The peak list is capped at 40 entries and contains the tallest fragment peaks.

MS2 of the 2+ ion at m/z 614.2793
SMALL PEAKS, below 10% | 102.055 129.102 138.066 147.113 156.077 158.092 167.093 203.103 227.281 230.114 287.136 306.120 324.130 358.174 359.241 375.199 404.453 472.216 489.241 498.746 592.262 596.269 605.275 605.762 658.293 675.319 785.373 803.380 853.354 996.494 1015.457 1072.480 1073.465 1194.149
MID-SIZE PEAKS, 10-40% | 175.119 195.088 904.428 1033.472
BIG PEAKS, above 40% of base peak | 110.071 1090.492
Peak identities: y1 +R = 175.119, y3 +AE = 375.199, y4 +N = 489.241, y5 +W = 675.319, y6 +Q = 803.380, y7 +T = 904.428, y8 +E = 1033.472, y9 +G = 1090.492, b2 +HG = 195.088, b3 +E = 324.130, b7 = 853.354, y1-NH3 = 158.092, y2-NH3 = 287.136, y3-NH3 = 358.174, y4-NH3 = 472.216, y5-NH3 = 658.293, y6-H2O = 785.373, y8-H2O = 1015.457, y9-H2O = 1072.480, y9-NH3 = 1073.465, b3-H2O = 306.120, a2 = 167.093, precursor-H2O^2 = 605.275, precursor-NH3^2 = 605.762, int. TQ = 230.114, imm(E) = 102.055, imm(H) = 110.071
Peptide: HGETQWNAER (high)
Modified residues: none
Precursor mass error: +1.0 ppm
Explained intensity: 91%
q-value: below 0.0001

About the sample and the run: The protease used was trypsin. Fragmentation was carried out by HCD.